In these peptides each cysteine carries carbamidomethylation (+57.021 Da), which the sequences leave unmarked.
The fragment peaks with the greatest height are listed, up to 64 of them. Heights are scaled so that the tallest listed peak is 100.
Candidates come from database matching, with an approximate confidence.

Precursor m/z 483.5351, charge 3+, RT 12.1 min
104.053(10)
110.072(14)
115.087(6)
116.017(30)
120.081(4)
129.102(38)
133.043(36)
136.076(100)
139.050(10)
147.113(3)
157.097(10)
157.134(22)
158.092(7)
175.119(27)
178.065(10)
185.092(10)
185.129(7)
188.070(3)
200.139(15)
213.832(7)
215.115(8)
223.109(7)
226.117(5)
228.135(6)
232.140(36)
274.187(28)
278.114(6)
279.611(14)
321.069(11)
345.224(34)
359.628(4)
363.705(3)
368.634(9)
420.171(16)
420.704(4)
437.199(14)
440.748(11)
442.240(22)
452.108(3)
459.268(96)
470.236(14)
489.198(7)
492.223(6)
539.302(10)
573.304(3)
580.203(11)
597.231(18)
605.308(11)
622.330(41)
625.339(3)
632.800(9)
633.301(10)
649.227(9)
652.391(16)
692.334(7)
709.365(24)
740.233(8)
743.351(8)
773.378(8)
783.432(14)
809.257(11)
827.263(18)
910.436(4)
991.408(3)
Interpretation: KMCCCSYNIGR 99%
Chemical formula: C56H93N19O18S4; Theoretical neutral mass: 1447.5829 Da; Precursor error: +0.4 ppm; Protein: Fibrillin-1 (FBN1, P35555); Order not shown by the fragments: K1-C3
Ions assigned: 104.05 is imm M | 133.04 is imm C(cam) | 136.08 is imm Y | 158.09 is y1-NH3 | 175.12 is y1 | 200.14 is int(NI-CO) | 215.12 is y2-NH3 | 228.14 is int(NI) | 232.14 is y2 | 278.11 is int(YN) | 321.07 is int(CC) | 345.22 is y3 | 420.17 is b3 | 442.24 is y4-NH3 | 452.11 is int(MCC) | 459.27 is y4 | 580.20 is b4 | 605.31 is y5-NH3 | 622.33 is y5 | 692.33 is y6-NH3 | 709.37 is y6 | 740.23 is b5 | 809.26 is b6-H2O | 827.26 is b6

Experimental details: The sample was taken from Homo sapiens. Sample conditions: material: dermis (de-epithelialized skin); extract: 0.5 M sodium chloride (loosely bound ECM fraction). Proteolytic enzyme: trypsin. Measurements were performed with Q Exactive as the instrument.